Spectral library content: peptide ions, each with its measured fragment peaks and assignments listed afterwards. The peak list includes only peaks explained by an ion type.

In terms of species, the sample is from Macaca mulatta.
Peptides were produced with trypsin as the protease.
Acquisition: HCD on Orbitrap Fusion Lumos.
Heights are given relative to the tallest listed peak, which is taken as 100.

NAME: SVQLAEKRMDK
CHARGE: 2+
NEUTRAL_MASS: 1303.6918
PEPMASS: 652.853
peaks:
129.102:6.9 = y(1)-18
130.086:2.9 = y(1)-17
147.113:7.8 = y(1)
159.113:69.2 = a(2)
187.108:33.4 = b(2)
214.155:8.5 = QL-28 internal
228.135:3.1 = VQ internal
242.150:7.4 = QL internal
262.140:4.7 = y(2)
287.172:1.9 = a(3)
297.157:2.2 = b(3)-18
313.188:3.1 = QLA internal
315.167:70.8 = b(3)
393.182:5.1 = y(3)
400.256:2.6 = a(4)
410.241:2.1 = b(4)-18
428.252:14.0 = b(4)
439.233:2.2 = y(7)^2+
456.766:1.3 = b(8)^2+
471.295:1.5 = a(5)
481.278:3.4 = b(5)-18
495.769:12.2 = y(8)^2+
499.289:5.5 = b(5)
522.289:1.3 = b(9)^2+
549.283:17.4 = y(4)
550.799:27.0 = y(9)-18^2+
551.294:53.2 = y(9)-17^2+
559.804:46.3 = y(9)^2+
571.292:1.2 = b(10)-17^2+
579.802:39.9 = b(10)^2+
600.336:1.2 = y(10)-18^2+
609.339:10.3 = y(10)^2+
610.324:1.3 = b(6)-18
628.333:3.6 = b(6)
643.850:34.4 = prec-18^2+
644.347:40.2 = prec-17^2+
659.366:2.6 = y(5)-18
677.378:34.6 = y(5)
788.410:4.1 = y(6)-18
789.399:3.3 = y(6)-17
806.421:39.7 = y(6)
859.447:6.1 = y(7)-18
860.437:6.1 = y(7)-17
877.456:100.0 = y(7)
912.528:5.2 = b(8)
990.538:83.8 = y(8)
1043.565:3.0 = b(9)
1100.591:5.3 = y(9)-18
1101.576:16.1 = y(9)-17
1118.599:45.6 = y(9)
1158.593:10.5 = b(10)
Certainty: confident, 99%

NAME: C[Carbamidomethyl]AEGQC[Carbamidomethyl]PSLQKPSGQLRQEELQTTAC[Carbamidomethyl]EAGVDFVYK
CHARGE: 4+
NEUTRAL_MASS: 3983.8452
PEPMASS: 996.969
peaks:
185.092:11.7 = PS internal
204.081:100.0 = a(2)
226.153:12.1 = KP internal
232.075:94.7 = b(2)
290.083:33.7 = C[Carbamidomethyl]E internal
310.178:62.1 = y(2)
343.105:10.9 = b(3)-18
361.118:96.8 = b(3)
362.169:11.3 = VDF internal
409.248:26.2 = y(3)
418.138:13.1 = b(4)
546.198:36.5 = b(5)
554.328:22.5 = PSLQK internal
556.315:42.9 = y(4)
671.339:39.0 = y(5)
827.431:94.6 = y(7)
898.461:94.8 = y(8)
1027.507:61.1 = y(9)
1131.454:15.4 = b(10)
1187.538:62.7 = y(10)
1190.537:23.0 = b(21)-17^2+
1199.079:21.7 = b(21)^2+
1258.580:51.7 = y(11)
1356.625:15.4 = b(12)
1359.620:18.0 = y(12)
1360.621:23.6 = y(12) isotope
1363.654:37.4 = y(24)^2+
1364.159:70.8 = b(24)^2+
1460.683:19.2 = y(13)
Certainty: confident, 99%

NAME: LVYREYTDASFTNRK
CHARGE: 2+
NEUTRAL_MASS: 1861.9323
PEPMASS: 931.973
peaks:
185.165:14.6 = a(2)
213.160:10.7 = b(2)
532.325:13.6 = b(4)
665.376:6.6 = y(5)
823.444:84.1 = y(7)
858.917:26.8 = b(14)^2+
922.978:23.0 = prec-18^2+
923.466:90.6 = prec-17^2+
1039.511:13.7 = y(9)
1040.506:100.0 = b(8)
1198.556:7.4 = b(10)
1331.605:8.6 = y(11)
1345.661:9.4 = b(11)
1446.685:9.2 = b(12)
Certainty: confident, 99%

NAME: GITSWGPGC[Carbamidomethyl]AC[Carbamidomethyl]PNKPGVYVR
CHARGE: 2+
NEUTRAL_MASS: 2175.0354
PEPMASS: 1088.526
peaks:
159.092:9.1 = imm W
171.113:7.0 = b(2)
175.119:24.0 = y(1)
254.151:5.0 = b(3)-18
272.162:9.3 = b(3)
274.189:4.5 = y(2)
340.199:5.0 = PNK internal
341.185:20.1 = b(4)-18
359.195:4.2 = b(4)
437.254:16.7 = y(3)
527.267:7.1 = b(5)-18
546.184:8.3 = PGC[Carbamidomethyl]AC[Carbamidomethyl] internal
584.287:10.0 = b(6)-18
593.347:6.8 = y(5)
690.399:100.0 = y(6)
710.854:6.9 = y(12)^2+
787.890:46.3 = y(14)^2+
816.400:61.2 = y(15)^2+
818.497:14.1 = y(7)
909.440:17.1 = y(16)^2+
952.959:11.6 = y(17)^2+
1003.484:7.5 = y(18)^2+
1012.574:5.7 = y(9)-17
1029.593:74.1 = y(9)
1079.534:5.7 = prec-18^2+
1189.622:37.0 = y(10)
1260.660:29.1 = y(11)
1420.693:11.6 = y(12)
1421.702:14.0 = y(12) isotope
1477.711:15.0 = y(13)
1574.773:49.0 = y(14)
1614.767:7.1 = y(15)-17
1631.794:79.4 = y(15)
1817.889:10.6 = y(16)
Certainty: confident, 99%